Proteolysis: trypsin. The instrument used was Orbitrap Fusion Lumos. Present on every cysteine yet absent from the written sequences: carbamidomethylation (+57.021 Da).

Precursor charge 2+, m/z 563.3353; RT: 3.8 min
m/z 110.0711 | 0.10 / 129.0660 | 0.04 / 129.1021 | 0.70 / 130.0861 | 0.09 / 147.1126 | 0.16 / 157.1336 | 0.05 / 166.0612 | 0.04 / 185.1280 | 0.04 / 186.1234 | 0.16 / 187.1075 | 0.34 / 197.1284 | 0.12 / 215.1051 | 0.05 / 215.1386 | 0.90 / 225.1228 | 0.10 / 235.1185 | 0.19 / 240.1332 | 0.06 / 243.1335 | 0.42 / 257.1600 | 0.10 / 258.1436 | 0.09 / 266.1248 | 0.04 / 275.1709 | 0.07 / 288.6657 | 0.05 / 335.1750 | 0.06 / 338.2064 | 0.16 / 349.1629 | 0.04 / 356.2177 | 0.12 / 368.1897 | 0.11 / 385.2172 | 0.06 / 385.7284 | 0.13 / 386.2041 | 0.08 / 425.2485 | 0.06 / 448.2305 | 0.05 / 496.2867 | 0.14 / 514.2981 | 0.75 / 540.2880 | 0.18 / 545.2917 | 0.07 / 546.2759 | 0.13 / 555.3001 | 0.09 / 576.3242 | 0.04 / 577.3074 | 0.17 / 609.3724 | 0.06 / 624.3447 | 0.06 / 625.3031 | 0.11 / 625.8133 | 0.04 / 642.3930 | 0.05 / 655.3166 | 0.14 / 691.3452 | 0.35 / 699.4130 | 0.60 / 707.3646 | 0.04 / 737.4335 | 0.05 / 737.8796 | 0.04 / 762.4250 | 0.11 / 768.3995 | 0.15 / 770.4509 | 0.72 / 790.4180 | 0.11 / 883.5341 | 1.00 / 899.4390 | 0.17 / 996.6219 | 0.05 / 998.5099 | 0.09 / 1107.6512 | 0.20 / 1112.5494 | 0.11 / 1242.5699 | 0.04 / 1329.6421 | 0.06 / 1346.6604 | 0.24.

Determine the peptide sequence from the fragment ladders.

In neutral form, the 2+ precursor at m/z 563.3353 has a mass of 1124.656 Da.

y series, read from the C-terminus, starting from water plus a proton (19.018):
y1 147.1126: +128.0948 = K
y2 275.1709: +128.0583 = Q
y? 514.2981: +239.1272 = a gap, not read here
y? 642.3930: +128.0949 = K
y? 699.4130: +57.0200 = G
y? 770.4509: +71.0379 = A
y? 883.5341: +113.0832 = L/I
y? 996.6219: +113.0878 = L/I
From the final y ion to the full peptide (MH+): 129.04 = E

Take a proton (1.007) as the start and read the b series from the N-terminus:
b2 243.1335: +242.1262 = possibly E + L/I, or K + N (order not shown)
b3 356.2177: +113.0842 = L/I

Putting the steps together: ELLAGK{239.1272}QK. This is not a full sequence. Each L may be isoleucine.

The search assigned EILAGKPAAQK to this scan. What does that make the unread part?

- PAA: calculated 239.127, observed 239.1272
The whole peptide comes to 1124.655 Da, against 1124.656 measured.

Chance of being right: 0.99
Explained peaks:
129.0660  int. AG
129.1021  y1-H2O
130.0861  y1-NH3
147.1126  y1
157.1336  int. LA-CO
185.1280  int. LA
186.1234  int. GK
215.1386  a2
225.1228  b2-H2O
240.1332  int. PAA
243.1335  b2
257.1600  y2-H2O
258.1436  y2-NH3
275.1709  y2
338.2064  b3-H2O
356.2177  b3
368.1897  int. PAAQ
385.7284  y8 2+
514.2981  y5
642.3930  y6
699.4130  y7
770.4509  y8
883.5341  y9
996.6219  y10